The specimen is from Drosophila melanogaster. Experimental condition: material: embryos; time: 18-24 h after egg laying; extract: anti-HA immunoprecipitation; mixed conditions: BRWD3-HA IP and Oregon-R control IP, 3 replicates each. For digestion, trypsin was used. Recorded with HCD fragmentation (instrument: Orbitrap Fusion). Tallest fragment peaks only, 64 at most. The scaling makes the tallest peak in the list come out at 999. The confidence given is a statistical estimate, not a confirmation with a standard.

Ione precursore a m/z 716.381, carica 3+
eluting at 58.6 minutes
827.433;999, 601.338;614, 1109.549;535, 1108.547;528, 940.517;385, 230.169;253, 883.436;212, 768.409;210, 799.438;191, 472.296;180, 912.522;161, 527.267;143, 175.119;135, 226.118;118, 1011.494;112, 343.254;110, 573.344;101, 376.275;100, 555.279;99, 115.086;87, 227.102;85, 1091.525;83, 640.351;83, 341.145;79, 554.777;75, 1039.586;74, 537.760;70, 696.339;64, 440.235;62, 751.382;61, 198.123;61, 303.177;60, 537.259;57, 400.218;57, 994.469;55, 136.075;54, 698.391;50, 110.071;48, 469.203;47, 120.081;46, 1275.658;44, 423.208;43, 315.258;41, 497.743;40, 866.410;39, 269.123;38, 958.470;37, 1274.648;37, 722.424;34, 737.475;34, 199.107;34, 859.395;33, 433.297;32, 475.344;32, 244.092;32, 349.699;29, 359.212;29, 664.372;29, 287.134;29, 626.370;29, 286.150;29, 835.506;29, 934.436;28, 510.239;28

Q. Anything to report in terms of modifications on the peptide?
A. Yes. To report: a TMT 6/10/11-plex tag on the N-terminus.

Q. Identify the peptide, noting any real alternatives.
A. (+229.16)-LEEPELVPQDQLSHQR (99%)

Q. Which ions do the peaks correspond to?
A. 175.119 y(1) +R, 303.177 y(2) +Q, 440.235 y(3) +H, 527.267 y(4) +S, 640.351 y(5) +L, 768.409 y(6) +Q, 883.436 y(7) +D, 1011.494 y(8) +Q, 1108.547 y(9) +P, 554.777 y(9)^2+, 343.254 b(1) +(+229.16)-L, 472.296 b(2) +E, 601.338 b(3) +E, 698.391 b(4) +P, 827.433 b(5) +E, 940.517 b(6) +L, 1039.586 b(7) +V, 286.150 y(2)-17, 423.208 y(3)-17, 510.239 y(4)-17, 751.382 y(6)-17, 866.410 y(7)-17, 994.469 y(8)-17, 497.743 y(8)-17^2+, 1091.525 y(9)-17, 315.258 a(1), 573.344 a(3), 799.438 a(5), 912.522 a(6), 198.123 int. PQ-28, 199.107 int. EP-28, 226.118 int. PQ, 227.102 int. EP, 244.092 int. QD, 341.145 int. PQD, 469.203 int. PQDQ, 110.071 imm. H, 230.169 tag ion, 555.279 y(9)^2+ isotope, 1109.549 y(9) isotope